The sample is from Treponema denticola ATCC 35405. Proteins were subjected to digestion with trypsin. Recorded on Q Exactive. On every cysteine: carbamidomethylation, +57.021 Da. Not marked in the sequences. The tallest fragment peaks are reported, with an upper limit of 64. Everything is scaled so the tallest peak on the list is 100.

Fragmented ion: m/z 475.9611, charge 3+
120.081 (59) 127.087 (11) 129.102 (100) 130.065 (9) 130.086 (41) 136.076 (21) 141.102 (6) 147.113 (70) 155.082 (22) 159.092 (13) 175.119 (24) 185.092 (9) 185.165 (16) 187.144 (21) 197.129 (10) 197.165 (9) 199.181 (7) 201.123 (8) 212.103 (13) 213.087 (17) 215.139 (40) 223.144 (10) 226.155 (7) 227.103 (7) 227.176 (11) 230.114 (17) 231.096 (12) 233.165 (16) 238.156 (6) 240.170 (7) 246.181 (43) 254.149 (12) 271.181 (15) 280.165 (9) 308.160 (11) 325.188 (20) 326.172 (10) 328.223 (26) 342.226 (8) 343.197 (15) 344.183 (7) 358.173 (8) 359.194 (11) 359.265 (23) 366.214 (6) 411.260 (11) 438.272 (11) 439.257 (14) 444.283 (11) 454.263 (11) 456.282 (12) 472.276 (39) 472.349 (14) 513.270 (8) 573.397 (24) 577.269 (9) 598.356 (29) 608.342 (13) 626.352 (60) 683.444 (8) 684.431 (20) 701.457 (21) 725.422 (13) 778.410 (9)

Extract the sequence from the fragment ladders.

From precursor m/z 475.9611 and charge 3+, the neutral mass comes to 1424.861 Da.

y ions: C-terminus first, starting mass water plus a proton (19.018):
y1 147.113: +128.095 = K
y2 246.181: +99.068 = V
y3 359.265: +113.084 = L/I
y4 472.349: +113.084 = L/I
y5 573.397: +101.048 = T
y6 701.457: +128.060 = Q
From the last y ion up to MH+: 724.41 = a gap that this step does not resolve

The b series goes from the N-terminus, and its starting value is a proton (1.007):
b? 359.194: +358.187 = a gap that this step does not resolve
b? 472.276: +113.082 = L/I
b? 626.352: +154.076 = perhaps G + P (order unknown)
b? 725.422: +99.070 = V

Combined: {358.187}L{154.076}VQTLLVK. These steps give only the mass of each gap. I and L are not distinguished.

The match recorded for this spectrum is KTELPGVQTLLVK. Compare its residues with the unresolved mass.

358.187: KTE, 358.185 by calculation
154.076: PG, 154.074 by calculation
The whole peptide comes to 1424.860 Da, against 1424.861 measured.

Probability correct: 0.99
Annotation:
| m/z | ion |
|---|---|
| 129.102 | y1-18 |
| 130.086 | y1-17 |
| 147.113 | y1 |
| 246.181 | y2 |
| 254.149 | int PGV |
| 325.188 | int QTL-18 |
| 326.172 | int TEL-18 |
| 328.223 | int TLL |
| 342.226 | y6-18^2+ |
| 343.197 | int QTL |
| 344.183 | int TEL |
| 359.194 | b3 |
| 359.265 | y3 |
| 444.283 | a4 |
| 454.263 | b4-18 |
| 456.282 | int QTLL |
| 472.276 | b4 |
| 472.349 | y4 |
| 573.397 | y5 |
| 598.356 | a6 |
| 608.342 | b6-18 |
| 626.352 | b6 |
| 683.444 | y6-18 |
| 684.431 | y6-17 |
| 701.457 | y6 |
| 725.422 | b7 |